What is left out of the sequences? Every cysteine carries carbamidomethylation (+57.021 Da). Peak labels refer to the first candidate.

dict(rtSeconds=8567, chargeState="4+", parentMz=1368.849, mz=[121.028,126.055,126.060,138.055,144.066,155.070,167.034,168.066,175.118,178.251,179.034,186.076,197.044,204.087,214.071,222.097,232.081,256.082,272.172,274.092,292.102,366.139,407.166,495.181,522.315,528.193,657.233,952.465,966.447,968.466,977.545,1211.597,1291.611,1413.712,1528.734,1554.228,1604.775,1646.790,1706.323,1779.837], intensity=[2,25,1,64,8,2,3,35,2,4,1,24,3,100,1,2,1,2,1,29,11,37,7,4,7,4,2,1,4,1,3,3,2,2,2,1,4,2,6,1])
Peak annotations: 175.118 is y1 +R; 522.315 is y4 +PHL; 977.545 is y8; 1413.712 is y12; 1528.734 is y13 +D; 1211.597 is y21²⁺; 1291.611 is y22²⁺ +C; 138.055 is HexNAc fragment oxonium; 144.066 is HexNAc fragment oxonium; 168.066 is HexNAc-2H2O oxonium; 186.076 is HexNAc-H2O oxonium; 204.087 is HexNAc oxonium; 366.139 is HexHexNAc oxonium; 528.193 is Hex2HexNAc oxonium; 1604.775 is Y0²⁺; 1706.323 is Y1²⁺
Peptide: INGTQICPNDLVAFHDFSSDLENVPHLR with an N-glycan of about 2264 Da, composition not settled
Assignment confidence: fairly high, 90%
Observed mass: 5471.367 Da

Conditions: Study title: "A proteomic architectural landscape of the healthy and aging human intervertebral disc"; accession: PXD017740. Sample origin: Homo sapiens. Sample conditions: material: intervertebral disc; extract: 4M guanidine hydrochloride extract, tryptic peptides; fraction: high pH reversed-phase fraction 2. Peptides were generated by digestion with trypsin. The mass spectrometer used was Orbitrap Fusion Lumos, with HCD as the fragmentation method.